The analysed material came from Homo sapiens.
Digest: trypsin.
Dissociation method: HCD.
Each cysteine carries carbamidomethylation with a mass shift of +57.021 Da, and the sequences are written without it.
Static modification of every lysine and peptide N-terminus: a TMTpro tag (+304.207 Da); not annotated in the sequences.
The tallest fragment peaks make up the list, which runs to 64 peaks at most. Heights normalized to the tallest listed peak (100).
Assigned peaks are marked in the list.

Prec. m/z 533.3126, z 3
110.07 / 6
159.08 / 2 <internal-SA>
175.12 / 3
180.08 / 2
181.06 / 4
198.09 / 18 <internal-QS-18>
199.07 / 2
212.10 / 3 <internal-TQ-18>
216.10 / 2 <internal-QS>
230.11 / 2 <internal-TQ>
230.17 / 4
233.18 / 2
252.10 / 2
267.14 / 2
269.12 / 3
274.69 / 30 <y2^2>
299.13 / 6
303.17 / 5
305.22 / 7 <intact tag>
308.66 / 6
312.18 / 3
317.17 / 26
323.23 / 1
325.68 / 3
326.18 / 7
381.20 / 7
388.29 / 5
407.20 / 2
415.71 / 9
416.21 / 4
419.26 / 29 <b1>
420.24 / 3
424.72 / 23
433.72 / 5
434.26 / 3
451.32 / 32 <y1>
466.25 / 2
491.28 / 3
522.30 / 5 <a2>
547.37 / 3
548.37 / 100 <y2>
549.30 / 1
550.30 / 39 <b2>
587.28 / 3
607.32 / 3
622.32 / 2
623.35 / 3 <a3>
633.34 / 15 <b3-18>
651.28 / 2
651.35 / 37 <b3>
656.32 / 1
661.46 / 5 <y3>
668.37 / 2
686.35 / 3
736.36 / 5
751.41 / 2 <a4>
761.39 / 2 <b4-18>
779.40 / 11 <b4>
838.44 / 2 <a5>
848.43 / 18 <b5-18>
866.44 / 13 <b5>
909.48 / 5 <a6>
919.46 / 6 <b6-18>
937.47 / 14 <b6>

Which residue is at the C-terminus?
It is lysine (K).

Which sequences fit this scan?
NMTQSALPK - near certain, 99%